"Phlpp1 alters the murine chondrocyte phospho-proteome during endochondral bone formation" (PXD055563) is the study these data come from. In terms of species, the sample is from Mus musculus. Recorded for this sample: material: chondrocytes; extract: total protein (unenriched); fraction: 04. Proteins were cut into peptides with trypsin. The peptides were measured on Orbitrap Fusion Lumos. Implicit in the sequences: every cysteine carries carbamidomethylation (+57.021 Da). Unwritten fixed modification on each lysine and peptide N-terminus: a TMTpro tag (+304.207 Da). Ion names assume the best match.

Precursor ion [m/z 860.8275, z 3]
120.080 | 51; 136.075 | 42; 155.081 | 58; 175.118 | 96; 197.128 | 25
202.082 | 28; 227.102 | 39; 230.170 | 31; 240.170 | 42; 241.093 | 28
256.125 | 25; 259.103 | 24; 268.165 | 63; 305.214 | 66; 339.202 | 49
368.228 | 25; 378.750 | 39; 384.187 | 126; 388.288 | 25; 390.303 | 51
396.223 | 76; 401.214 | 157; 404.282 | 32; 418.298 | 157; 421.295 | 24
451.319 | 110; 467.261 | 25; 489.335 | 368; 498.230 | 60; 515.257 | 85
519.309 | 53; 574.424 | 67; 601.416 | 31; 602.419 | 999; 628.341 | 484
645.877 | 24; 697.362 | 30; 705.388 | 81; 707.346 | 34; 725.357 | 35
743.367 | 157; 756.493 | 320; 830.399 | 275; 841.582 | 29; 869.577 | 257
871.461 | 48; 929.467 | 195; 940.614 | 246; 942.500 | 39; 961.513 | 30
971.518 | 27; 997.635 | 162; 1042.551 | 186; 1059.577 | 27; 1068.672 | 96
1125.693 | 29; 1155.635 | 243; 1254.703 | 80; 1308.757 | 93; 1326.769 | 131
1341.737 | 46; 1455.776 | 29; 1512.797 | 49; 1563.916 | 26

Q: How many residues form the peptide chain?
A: Number of residues: 23.

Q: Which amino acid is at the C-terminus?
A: Arginine, i.e. R.

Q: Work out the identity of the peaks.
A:
y(1)	175.118
y(3)	401.214
y(4)	515.257
y(5)	628.341
y(6)	743.367
y(7)	830.399
y(8)	929.467
y(9)	1042.551
y(10)	1155.635
y(11)	1254.703
y(12)	1341.737
y(13)	1455.776
y(14)	1512.797
b(1)	418.298
b(2)	489.335
b(3)	602.419
b(5)	756.493
b(6)	869.577
b(7)	940.614
b(8)	997.635
b(9)	1068.672
b(10)	1125.693
b(12)	1326.769
y(3)-17	384.187
y(4)-17	498.230
y(6)-18	725.357
b(12)-18	1308.757
a(1)	390.303
a(3)	574.424
a(6)	841.582
PG internal	155.081
NS internal	202.082
PE internal	227.102
GNS-18 internal	241.093
GNS internal	259.103
IPG internal	268.165
AIPG internal	339.202
PGLAG internal	396.223
PGLAGA internal	467.261
cleaved tag	305.214

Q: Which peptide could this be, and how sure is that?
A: IAIPGLAGAGNSVLLVSN[Deamidated]LNPER [0.99]

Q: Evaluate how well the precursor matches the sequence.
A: Since the calculated m/z is 860.8275, the error works out to 0.0 ppm.

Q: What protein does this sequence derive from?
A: Polypyrimidine tract-binding protein 1 (Ptbp1, P17225), residues 350 to 372.

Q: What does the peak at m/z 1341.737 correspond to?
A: That's y(12) at m/z 1341.737, in other words the last 12 residues (SVLLVSNLNPER), charge 1+.